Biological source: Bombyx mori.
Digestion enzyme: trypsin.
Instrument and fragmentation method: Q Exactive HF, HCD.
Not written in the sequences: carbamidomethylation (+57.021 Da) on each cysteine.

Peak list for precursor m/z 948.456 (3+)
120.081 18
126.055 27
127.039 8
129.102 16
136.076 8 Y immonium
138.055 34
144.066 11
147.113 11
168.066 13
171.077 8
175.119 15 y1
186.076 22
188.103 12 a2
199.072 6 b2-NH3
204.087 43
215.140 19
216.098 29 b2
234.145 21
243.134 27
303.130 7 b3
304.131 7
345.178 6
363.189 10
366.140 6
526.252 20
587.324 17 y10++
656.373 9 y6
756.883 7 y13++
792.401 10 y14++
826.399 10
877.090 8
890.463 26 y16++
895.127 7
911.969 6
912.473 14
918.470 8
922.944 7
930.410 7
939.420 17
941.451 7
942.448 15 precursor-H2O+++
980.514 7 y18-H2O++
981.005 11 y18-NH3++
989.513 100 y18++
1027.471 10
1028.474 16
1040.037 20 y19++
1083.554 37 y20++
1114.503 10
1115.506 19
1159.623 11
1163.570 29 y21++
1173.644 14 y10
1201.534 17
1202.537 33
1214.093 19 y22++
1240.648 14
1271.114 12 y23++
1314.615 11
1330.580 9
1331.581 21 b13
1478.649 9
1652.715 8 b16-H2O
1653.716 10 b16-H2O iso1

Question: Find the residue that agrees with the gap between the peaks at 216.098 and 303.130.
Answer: The distance between the peaks is 87.032, which fits the residue mass of serine (S), 87.032.

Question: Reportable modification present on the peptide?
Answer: No modification to report.

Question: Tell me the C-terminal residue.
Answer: R, that is, arginine.

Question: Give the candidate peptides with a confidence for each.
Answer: NTSNTCSTPTPVASHDTPYRPPSSLR - near certain
Probable co-eluting peptide: LESSFESSSNGGSVYESK, charge 2, m/z 947.43; its peaks: 147.11 (y1), 234.15 (y2), 243.13 (b2), 363.19 (y3), 526.25 (y4), 826.40 (y8), 1027.47 (y10), 1114.50 (y11), 1201.53 (y12), 1330.58 (y13)